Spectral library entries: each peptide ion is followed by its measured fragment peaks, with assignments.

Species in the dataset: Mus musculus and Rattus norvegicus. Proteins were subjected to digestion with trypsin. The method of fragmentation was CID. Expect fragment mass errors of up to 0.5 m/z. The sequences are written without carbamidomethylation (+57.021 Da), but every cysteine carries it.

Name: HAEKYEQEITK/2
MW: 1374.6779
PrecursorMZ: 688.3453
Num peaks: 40
209.0 31 b2
320.0 53 b3-H2O
361.3 19 y3
383.1 18
447.3 26
466.2 15 b4
550.7 16
555.4 17
564.8 18 b9^2+
597.4 23
598.5 27
601.3 21 y5-NH3 or a5
606.3 19
611.2 31
618.3 27 y5
619.7 29 y10^2+
646.9 30
653.0 21
654.1 21
655.6 67
656.3 34
659.5 21
660.4 21
661.5 50
662.5 23
663.6 22
719.5 40
720.5 24
747.3 32 y6
749.3 26
758.3 21 b6
870.5 24
910.4 92 y7
1015.4 19 b8
1038.5 70 y8
1110.5 15 b9-H2O
1128.5 59 b9
1149.6 19 y9-H2O
1167.6 100 y9
1238.7 23 y10
Assignment confidence: firm

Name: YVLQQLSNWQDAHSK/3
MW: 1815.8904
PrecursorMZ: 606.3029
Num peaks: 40
235.1 13 a2
263.1 5 b2
458.3 4
492.9 6
518.7 6
522.4 4
536.6 6 y9^2+
540.8 4
547.8 4
549.5 4
557.4 4
562.7 5
566.1 13
571.3 10
572.4 8
574.7 4
575.9 5
579.4 11
632.1 6 b5
648.6 8
655.1 5
657.4 9 y11^2+
665.9 4
674.7 5
685.6 4
691.7 4
703.4 4
704.2 6
712.6 16 y12-NH3^2+ or y12-H2O^2+
713.5 6
716.5 4
721.2 12 y12^2+
745.0 8
767.4 6
769.1 11 y13-H2O^2+ or y13-NH3^2+
777.9 100 y13^2+
778.9 5
801.2 6
810.3 15
827.5 5
Assignment confidence: firm